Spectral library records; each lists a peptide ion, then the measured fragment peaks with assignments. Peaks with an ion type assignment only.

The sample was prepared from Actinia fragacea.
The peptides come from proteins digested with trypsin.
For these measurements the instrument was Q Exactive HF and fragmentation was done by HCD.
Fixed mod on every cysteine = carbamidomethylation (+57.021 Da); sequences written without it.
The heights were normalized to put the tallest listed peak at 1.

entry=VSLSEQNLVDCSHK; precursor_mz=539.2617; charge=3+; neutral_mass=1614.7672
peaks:
101.071 = 0.30 (imm. Q)
102.055 = 0.24 (imm. E)
110.071 = 0.38 (imm. H)
129.102 = 0.47 (y1-H2O)
130.086 = 0.25 (y1-NH3)
147.112 = 0.48 (y1)
159.112 = 0.59 (a2)
187.107 = 0.47 (b2)
266.160 = 0.15 (y2-H2O)
282.180 = 0.14 (b3-H2O)
284.171 = 0.23 (y2)
288.154 = 0.10 (internal SLS)
345.138 = 0.13 (internal SEQ)
371.203 = 0.13 (y3)
531.232 = 0.42 (y4)
541.751 = 0.11 (y9-H2O²⁺)
542.247 = 0.19 (y9-NH3²⁺)
628.246 = 0.15 (y5-H2O)
646.257 = 1.00 (y5)
658.793 = 0.15 (y11²⁺)
727.313 = 0.11 (y6-H2O)
745.324 = 0.94 (y6)
858.409 = 0.38 (y7)
972.451 = 0.48 (y8)
1083.486 = 0.18 (y9-NH3)
1100.507 = 0.13 (y9)
1316.587 = 0.16 (y11)
Assignment confidence: confident

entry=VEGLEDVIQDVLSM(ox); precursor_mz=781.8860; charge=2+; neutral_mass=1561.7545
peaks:
166.054 = 0.57 (y1)
171.113 = 0.06 (internal GL)
189.087 = 0.26 (y2-CH4SO)
201.124 = 0.11 (a2)
229.119 = 0.11 (b2)
235.075 = 0.10 (y2-H2O)
244.093 = 0.11 (internal QD)
253.086 = 1.00 (y2)
286.140 = 0.16 (b3)
343.161 = 0.06 (internal QDV)
348.158 = 0.10 (y3-H2O)
357.177 = 0.11 (internal IQD)
366.169 = 0.21 (y3)
429.197 = 0.07 (internal EGLE)
456.247 = 0.07 (internal DVIQ)
625.280 = 0.07 (b6-H2O)
643.295 = 0.11 (b6)
742.358 = 0.13 (b7)
855.441 = 0.07 (b8)
1098.524 = 0.12 (b10)
Assignment confidence: confident

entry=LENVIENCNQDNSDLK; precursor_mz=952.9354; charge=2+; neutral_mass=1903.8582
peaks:
101.108 = 0.07 (imm. K)
129.102 = 0.09 (y1-H2O)
147.112 = 0.20 (y1)
186.123 = 0.28 (internal NV-CO)
214.118 = 0.18 (internal NV)
215.138 = 0.17 (a2)
243.133 = 0.44 (b2)
244.092 = 0.09 (internal EN)
260.196 = 0.18 (y2)
327.201 = 0.17 (internal NVI)
343.159 = 0.17 (internal ENV)
357.175 = 1.00 (b3)
375.219 = 0.07 (y3)
428.248 = 0.49 (a4)
438.233 = 0.09 (b4-H2O)
456.244 = 0.60 (b4)
462.255 = 0.09 (y4)
576.294 = 0.20 (y5)
691.319 = 0.22 (y6)
933.424 = 0.13 (y8)
1093.449 = 0.28 (y9)
1207.497 = 0.47 (y10)
1318.515 = 0.18 (y11-H2O)
1336.537 = 0.78 (y11)
1432.590 = 0.08 (y12-NH3)
1449.619 = 0.70 (y12)
Assignment confidence: confident

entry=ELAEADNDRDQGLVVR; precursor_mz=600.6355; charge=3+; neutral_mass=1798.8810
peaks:
101.072 = 0.42 (imm. Q)
102.056 = 0.27 (a1)
175.119 = 0.25 (y1)
215.139 = 0.68 (a2)
243.134 = 0.23 (b2)
471.777 = 0.14 (y8²⁺)
586.312 = 0.32 (y10²⁺)
643.827 = 0.38 (y11²⁺)
671.419 = 0.11 (y6)
679.344 = 1.00 (y12²⁺)
734.863 = 0.20 (y13-H2O²⁺)
743.866 = 0.46 (y13²⁺)
779.384 = 0.78 (y14²⁺)
Assignment confidence: confident